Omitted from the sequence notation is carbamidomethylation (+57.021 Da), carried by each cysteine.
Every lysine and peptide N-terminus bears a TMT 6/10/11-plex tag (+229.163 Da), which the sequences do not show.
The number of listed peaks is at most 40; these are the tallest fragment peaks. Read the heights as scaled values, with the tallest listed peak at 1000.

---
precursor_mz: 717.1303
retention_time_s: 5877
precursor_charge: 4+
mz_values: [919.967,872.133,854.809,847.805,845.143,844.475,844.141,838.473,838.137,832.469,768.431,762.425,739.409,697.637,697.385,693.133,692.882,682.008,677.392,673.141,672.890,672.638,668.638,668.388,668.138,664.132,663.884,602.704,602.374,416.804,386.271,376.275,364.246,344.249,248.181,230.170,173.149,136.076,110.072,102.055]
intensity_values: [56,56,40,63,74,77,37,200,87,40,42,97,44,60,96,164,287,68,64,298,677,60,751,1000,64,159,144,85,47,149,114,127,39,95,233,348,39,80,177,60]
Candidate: RPS[Phospho]ES[Phospho]DKEEELDKVK
Certainty: fairly high, 90%
Mods: phosphorylation on S3 and phosphorylation on S5 | Formula: C106[13C]16H207N25[15N]4O44P2 | Calculated mass: 2864.4745 Da | Precursor error: +6.1 ppm | Explained intensity: 15% | Backbone bonds with an ion: 4 of 14 | Protein: A-kinase anchor protein 12 (Akap12, Q9WTQ5) | Measured neutral mass: 2864.492 Da | Stretches of unproven order: P2-D6, K7-D12, K13-V14
Identified fragments: E immonium 102.055, intact tag 230.170, y1 376.275, b1 386.271, y3²⁺ 416.804, y9³⁺ 602.374, y9³⁺ 13C 602.704

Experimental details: The biological source of the sample is Mus musculus. Sample details: method: TMT labelled, phosphopeptide enrichment, LC-MS/MS. Protein digestion was performed with trypsin. Fragmented by HCD.